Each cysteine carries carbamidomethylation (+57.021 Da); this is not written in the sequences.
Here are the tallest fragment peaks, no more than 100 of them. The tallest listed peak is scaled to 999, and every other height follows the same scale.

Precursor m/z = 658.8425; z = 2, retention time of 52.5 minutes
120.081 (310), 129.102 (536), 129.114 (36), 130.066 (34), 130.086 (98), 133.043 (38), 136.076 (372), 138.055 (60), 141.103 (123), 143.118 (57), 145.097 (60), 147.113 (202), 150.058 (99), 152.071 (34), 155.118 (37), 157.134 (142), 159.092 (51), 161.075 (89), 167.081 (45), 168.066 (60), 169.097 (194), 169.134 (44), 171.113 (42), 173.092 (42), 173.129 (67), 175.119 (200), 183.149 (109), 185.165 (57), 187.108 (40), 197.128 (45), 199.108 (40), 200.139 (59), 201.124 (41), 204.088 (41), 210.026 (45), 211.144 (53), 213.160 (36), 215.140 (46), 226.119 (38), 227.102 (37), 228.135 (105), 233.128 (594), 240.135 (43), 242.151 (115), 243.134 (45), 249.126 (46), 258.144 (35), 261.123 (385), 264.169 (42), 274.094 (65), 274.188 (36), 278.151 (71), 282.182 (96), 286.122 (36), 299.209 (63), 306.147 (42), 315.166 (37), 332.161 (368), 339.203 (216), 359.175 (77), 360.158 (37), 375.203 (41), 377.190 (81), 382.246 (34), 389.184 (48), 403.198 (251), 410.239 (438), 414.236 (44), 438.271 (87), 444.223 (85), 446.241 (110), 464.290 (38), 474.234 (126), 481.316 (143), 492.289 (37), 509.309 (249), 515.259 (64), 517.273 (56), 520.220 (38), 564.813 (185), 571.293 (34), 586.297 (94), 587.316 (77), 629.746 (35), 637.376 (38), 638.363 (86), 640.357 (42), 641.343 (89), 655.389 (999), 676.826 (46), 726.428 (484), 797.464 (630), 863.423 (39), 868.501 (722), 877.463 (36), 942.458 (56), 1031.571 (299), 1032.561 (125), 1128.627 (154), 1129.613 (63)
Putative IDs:
1. GMPYAAAPVGNLR - 99%
Cleavages seen: 7 of 12
Protein: Carboxylic ester hydrolase (si:ch211-71n6.4, A0A8C4HAL4)
Measured neutral mass: 1315.670 Da
Order not shown by the fragments: G1-M2, P8-L12
Peak labels:
y1 +R 175.119
y6 655.389
y7 +A 726.428
y8 +A 797.464
y9 +A 868.501
y10 +Y 1031.571
y11 +P 1128.627
y11²⁺ 564.813
b3 +GMP 286.122
b5 +YA 520.220
y6-NH3 638.363
a2 161.075
int(AAP) 240.135
int(YAA) 306.147
int(PYA) 332.161
int(AAPV) 339.203
int(PYAA) 403.198
int(PYAAA) 474.234
imm(R) 129.114
imm(Y) 136.076

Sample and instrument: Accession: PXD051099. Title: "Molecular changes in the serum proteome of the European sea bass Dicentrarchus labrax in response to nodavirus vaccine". The sample derives from Dicentrarchus labrax. Experimental condition: material: blood serum. The proteins underwent trypsin digestion. The mass spectrometer used for acquisition was Orbitrap Exploris 480.